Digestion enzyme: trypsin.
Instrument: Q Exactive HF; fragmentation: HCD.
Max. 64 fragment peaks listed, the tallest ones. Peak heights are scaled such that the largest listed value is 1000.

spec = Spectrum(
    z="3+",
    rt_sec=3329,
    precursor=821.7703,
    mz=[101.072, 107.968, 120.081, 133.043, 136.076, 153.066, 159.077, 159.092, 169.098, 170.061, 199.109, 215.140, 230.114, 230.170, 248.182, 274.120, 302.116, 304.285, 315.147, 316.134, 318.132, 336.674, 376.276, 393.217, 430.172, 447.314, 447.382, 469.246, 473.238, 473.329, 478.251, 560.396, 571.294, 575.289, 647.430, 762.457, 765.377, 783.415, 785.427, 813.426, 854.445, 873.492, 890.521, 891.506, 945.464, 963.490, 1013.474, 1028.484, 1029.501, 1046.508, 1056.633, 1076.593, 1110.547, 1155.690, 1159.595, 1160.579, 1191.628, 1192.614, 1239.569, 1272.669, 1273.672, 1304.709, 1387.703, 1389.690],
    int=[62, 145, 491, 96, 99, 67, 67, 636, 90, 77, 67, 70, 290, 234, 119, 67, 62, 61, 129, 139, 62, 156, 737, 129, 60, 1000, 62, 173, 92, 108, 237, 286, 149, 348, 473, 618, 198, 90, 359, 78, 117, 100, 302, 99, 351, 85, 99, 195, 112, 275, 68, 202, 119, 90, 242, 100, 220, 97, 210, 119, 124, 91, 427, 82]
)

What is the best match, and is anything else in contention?
[TMT6plex]-DETPLC[Carbamidomethyl]TLLDWQDSLAK[TMT6plex]
Match confidence: high, 99%
Could also be: nothing close

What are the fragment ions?
101.072,immonium Q
133.043,immonium C(cam)
159.092,immonium W
199.109,int TP
215.140,int TL
230.170,whole tag
274.120,int DW-CO
302.116,int DW
315.147,int WQ
376.276,y(1)
430.172,int DWQ
447.314,y(2)
560.396,y(3)
575.289,b(3)
647.430,y(4)
762.457,y(5)
785.427,b(5)
873.492,y(6)-NH3
890.521,y(6)
945.464,b(6)
1028.484,b(7)-H2O
1046.508,b(7)
1076.593,y(7)
1159.595,b(8)
1191.628,y(8)
1272.669,b(9)
1273.672,b(9) iso1
1304.709,y(9)
1387.703,b(10)

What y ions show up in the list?
y1, y2, y3, y4, y5, y6, y7, y8 and y9.

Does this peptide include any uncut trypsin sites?
No missed cleavages.

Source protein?
AT-rich interaction domain 1A (Arid1a, D4A3E3), residues 1969 to 1985.